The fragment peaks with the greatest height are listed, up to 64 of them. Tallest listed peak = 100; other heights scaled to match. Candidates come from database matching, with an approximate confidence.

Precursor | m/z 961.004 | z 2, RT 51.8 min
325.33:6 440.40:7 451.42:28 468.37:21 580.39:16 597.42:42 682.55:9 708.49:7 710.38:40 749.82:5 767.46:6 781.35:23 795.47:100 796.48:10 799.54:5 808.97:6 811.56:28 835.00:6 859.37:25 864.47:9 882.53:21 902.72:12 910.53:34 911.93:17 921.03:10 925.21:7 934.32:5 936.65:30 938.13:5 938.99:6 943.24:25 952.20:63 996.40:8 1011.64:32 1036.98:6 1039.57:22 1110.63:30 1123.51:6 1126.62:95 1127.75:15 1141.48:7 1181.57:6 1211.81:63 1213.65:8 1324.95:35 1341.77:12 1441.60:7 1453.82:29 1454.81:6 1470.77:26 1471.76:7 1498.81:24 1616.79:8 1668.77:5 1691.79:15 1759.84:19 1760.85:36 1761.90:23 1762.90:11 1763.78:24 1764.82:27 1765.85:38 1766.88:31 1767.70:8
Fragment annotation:
- 451.42: y1
- 580.39: y2
- 708.49: y3
- 795.47: y4
- 910.53: y5
- 1039.57: y6
- 1110.63: y7
- 1211.81: y8
- 1324.95: y9
- 1453.82: y10
- 468.37: b1
- 597.42: b2
- 710.38: b3
- 811.56: b4
- 882.53: b5
- 1011.64: b6
- 1126.62: b7
- 1213.65: b8
- 1341.77: b9
- 1470.77: b10
- 864.47: b5-H2O
- 440.40: a1
- 682.55: a3
- 952.20: precursor-H2O^2
- 796.48: y4 isotope
- 1127.75: b7 isotope
- 1454.81: y10 isotope
- 1471.76: b10 isotope
First choice: (tmtpro)-YEITAEDSQEK(tmtpro)
Assignment confidence: 99%
Matched intensity: 62% | Protein's organism: Homo sapiens | Stretches of unproven order: none

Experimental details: The sample analysed here came from Homo sapiens. Conditions of this sample: material: cultured cells; health: pancreatic ductal adenocarcinoma (KRAS mutant); extract: total peptides (global proteome); multiplexed conditions: SCH772984 1 uM vs vehicle (DMSO), 1 h and 24 h; fraction: 8. Protease: trypsin. Which instrument and fragmentation? Orbitrap Fusion Lumos and CID. MS2 resolution: low (0.5 m/z tolerance).